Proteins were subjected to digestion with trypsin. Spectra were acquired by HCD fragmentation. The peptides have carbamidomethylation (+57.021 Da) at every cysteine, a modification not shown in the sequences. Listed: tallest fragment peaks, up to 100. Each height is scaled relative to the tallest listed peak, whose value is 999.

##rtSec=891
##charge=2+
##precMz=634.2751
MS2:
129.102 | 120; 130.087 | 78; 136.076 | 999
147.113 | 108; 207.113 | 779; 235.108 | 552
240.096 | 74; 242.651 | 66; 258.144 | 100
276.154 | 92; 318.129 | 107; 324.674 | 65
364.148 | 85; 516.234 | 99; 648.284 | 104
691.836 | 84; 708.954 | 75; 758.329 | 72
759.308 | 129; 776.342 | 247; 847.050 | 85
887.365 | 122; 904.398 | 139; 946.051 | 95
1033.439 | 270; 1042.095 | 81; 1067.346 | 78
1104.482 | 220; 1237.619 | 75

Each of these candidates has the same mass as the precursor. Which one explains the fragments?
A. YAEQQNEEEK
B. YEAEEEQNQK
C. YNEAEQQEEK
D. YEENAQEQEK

A, peptide YAEQQNEEEK. b and y ion matches: 9 for A, 4 for B, 3 for C and 3 for D.

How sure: 0.99
Explained peaks:
| m/z | ion |
|---|---|
| 136.076 | Y immonium |
| 207.113 | a2 |
| 235.108 | b2 |
| 1033.439 | y8 |
| 776.342 | y6 |
| 1104.482 | y9 |
| 904.398 | y7 |
| 759.308 | y6-NH3 |
| 887.365 | y7-NH3 |
| 129.102 | y1-H2O |
| 147.113 | y1 |
| 648.284 | y5 |
| 258.144 | y2-H2O |
| 516.234 | y4-H2O |
| 276.154 | y2 |
| 364.148 | b3 |
| 130.087 | y1-NH3 |
| 758.329 | y6-H2O |